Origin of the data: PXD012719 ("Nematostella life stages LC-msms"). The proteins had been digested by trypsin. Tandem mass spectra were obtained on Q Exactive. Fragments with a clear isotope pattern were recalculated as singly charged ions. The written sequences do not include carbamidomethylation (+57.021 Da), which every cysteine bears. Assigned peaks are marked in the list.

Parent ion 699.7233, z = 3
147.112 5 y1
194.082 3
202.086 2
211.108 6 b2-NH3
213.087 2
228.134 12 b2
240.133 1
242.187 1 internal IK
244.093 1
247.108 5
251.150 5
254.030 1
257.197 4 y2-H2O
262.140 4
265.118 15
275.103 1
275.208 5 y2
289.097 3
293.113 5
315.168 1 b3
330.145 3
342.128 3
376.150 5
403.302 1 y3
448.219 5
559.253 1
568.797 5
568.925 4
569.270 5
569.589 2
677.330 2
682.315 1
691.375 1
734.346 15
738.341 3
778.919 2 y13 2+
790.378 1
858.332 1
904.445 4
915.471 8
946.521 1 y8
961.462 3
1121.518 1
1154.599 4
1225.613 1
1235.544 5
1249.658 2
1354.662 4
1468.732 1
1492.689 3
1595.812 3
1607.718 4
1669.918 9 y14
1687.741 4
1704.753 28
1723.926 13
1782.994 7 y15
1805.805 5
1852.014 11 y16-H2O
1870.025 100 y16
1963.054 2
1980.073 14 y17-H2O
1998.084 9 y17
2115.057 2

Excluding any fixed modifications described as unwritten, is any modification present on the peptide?
No, there is none to report.

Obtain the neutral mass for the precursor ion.
The expression (m/z − 1.00728) × 3 evaluates to 2096.148 Da.

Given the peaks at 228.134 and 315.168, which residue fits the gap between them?
The gap is 87.034, which matches serine (S), residue mass 87.032.

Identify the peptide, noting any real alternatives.
VQSLLRPVEEGEDEIKKK
ID confidence: 99%

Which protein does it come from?
K Homology domain-containing protein (NEMVEDRAFT_v1g141408, A7T170), residues 146 to 163; the same sequence is also encoded elsewhere (other genes: 1).

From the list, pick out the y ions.
y1, y2, y3, y8, y13, y14, y15, y16 and y17.